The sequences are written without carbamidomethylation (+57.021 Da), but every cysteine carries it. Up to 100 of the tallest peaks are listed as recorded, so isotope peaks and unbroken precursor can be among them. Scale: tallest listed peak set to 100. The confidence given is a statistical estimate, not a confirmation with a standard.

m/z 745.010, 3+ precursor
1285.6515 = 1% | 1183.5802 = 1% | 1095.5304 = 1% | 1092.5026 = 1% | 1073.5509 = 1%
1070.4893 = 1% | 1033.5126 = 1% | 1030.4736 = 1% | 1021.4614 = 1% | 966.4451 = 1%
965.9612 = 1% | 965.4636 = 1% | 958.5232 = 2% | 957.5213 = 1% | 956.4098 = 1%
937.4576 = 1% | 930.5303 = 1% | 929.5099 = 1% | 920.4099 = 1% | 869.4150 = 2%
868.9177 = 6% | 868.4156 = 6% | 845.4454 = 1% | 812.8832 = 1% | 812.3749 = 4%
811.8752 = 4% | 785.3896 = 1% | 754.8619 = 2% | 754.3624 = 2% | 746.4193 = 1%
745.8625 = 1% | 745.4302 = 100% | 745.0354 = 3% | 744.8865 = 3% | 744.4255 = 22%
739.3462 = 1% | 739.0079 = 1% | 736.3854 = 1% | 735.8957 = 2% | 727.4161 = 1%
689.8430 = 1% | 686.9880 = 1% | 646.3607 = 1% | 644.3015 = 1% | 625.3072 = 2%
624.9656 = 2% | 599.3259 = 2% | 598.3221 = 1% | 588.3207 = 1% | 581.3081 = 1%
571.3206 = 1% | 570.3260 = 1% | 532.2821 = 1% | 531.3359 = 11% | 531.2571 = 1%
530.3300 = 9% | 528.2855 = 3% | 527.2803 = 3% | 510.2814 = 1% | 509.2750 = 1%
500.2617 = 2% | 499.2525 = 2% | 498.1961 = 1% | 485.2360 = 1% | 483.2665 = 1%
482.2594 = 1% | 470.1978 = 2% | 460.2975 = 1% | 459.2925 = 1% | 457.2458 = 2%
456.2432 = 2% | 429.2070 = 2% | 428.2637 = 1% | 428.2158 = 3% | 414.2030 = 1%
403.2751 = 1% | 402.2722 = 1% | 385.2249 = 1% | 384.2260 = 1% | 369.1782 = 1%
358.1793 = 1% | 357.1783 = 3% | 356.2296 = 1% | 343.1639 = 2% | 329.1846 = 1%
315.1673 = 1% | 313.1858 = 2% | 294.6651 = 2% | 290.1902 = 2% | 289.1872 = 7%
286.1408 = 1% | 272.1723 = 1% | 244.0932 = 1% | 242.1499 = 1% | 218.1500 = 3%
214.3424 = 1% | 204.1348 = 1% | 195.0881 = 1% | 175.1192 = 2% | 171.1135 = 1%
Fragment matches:
y1	175.1192
y4	588.3207
y4++	294.6651
y11++	689.8430
y12++	754.3624
y13++	811.8752
y14++	868.4156
y16++	965.4636
y17+++	686.9880
b5	498.1961
y6-NH3	785.3896
y8-NH3	1033.5126
y17-NH3++	1021.4614
a5	470.1978
p-H2O+++	739.0079
p-H2O+++ iso1	739.3462
y12++ iso1	754.8619
y13++ iso1	812.3749
y13++ iso2	812.8832
y14++ iso1	868.9177
y14++ iso2	869.4150
y16++ iso1	965.9612
Proposed peptides:
  SSEGHLDEEAQTFVDRQER: very high, 99%
Modified residues: none
Backbone bonds with an ion: 8 of 18
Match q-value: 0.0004
Protein: CYTH domain-containing protein (DPMN_175739, A0A9D4E7V0)
Residues the ladder does not order: G4-H5, E9-D15, R16-E18

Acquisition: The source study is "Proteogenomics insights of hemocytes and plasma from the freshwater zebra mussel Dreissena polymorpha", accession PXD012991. Species of origin: Dreissena polymorpha. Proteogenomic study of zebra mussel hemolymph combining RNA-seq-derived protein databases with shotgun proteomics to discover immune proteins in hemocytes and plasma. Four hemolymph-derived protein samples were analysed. Digestion: trypsin. Data acquired on Q Exactive.